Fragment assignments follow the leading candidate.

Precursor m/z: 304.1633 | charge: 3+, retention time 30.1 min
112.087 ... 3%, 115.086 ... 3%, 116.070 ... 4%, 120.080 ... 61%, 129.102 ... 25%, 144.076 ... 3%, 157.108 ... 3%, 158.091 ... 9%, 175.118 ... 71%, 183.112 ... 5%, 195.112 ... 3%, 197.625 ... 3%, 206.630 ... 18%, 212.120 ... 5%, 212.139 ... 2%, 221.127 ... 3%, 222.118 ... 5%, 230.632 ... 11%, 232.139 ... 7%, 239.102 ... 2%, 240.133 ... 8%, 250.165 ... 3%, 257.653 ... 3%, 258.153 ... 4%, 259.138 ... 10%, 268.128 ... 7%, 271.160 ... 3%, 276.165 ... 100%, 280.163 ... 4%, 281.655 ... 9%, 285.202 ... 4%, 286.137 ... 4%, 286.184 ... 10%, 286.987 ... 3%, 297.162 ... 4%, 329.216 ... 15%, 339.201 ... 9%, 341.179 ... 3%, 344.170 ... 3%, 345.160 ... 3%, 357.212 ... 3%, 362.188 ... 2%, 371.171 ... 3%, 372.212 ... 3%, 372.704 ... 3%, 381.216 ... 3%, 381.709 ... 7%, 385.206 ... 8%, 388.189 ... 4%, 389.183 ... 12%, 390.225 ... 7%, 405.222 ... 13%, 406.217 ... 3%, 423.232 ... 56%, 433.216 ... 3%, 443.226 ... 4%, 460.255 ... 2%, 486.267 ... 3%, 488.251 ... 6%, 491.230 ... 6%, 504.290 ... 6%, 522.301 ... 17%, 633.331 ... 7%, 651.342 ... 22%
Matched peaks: 175.118 = y1; 276.165 = y2; 423.232 = y3; 212.120 = y3++; 522.301 = y4; 651.342 = y5; 390.225 = y6++; 389.183 = b3; 488.251 = b4; 157.108 = y1-H2O; 158.091 = y1-NH3; 258.153 = y2-H2O; 259.138 = y2-NH3; 405.222 = y3-H2O; 504.290 = y4-H2O; 633.331 = y5-H2O; 381.216 = y6-H2O++; 381.709 = y6-NH3++; 371.171 = b3-H2O; 460.255 = a4; 339.201 = internal KEV-H2O; 357.212 = internal KEV; 112.087 = imm(R-NH3); 120.080 = imm(F)
Matches:
#1 MKEVFTR (confidence 0.99)
PTMs: none
Monoisotopic mass: 909.4742 Da
Precursor error: -6.7 ppm
Explained intensity: 67%
Backbone bonds with an ion: 6 of 6
Taxon: Homo sapiens
Measured neutral mass: 909.468 Da
Order not shown by the fragments: none

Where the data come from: Sampled organism(s): Homo sapiens. Ions fragmented via HCD.